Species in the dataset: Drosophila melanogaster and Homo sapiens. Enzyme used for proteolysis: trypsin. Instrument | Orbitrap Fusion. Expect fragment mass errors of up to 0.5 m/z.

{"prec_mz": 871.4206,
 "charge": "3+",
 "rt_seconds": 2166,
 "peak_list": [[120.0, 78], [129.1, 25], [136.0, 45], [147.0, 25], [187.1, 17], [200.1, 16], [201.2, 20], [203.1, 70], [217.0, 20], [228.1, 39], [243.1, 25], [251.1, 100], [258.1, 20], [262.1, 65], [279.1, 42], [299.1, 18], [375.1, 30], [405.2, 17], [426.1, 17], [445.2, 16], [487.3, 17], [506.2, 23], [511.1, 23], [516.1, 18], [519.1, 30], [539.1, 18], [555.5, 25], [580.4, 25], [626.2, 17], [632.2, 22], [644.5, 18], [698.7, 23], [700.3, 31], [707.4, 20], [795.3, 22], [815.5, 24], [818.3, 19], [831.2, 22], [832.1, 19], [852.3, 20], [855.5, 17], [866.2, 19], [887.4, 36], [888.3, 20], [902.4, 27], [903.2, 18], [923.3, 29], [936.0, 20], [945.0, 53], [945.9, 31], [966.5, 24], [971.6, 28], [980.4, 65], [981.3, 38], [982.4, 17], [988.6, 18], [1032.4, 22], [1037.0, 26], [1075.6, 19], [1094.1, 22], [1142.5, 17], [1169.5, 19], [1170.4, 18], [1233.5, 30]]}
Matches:
#1 FMFNIADGGFTELHTLWLNEEK (firm, 99%)
Calculated mass: 2611.2417 Da | Share of listed intensity explained: 43% | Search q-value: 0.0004
Fragment matches:
| m/z | ion |
|---|---|
| 147.0 | y1 |
| 405.2 | y3 |
| 203.1 | y3++ |
| 519.1 | y4 |
| 632.2 | y5 |
| 818.3 | y6 |
| 1032.4 | y8 |
| 1169.5 | y9 |
| 887.4 | y15++ |
| 945.0 | y16++ |
| 980.4 | y17++ |
| 1037.0 | y18++ |
| 1094.1 | y19++ |
| 279.1 | b2 |
| 426.1 | b3 |
| 129.1 | y1-H2O |
| 258.1 | y2-H2O |
| 971.6 | y17-H2O++ |
| 251.1 | a2 |
| 1233.5 | b21++ or y21++ |
| 120.0 | imm F |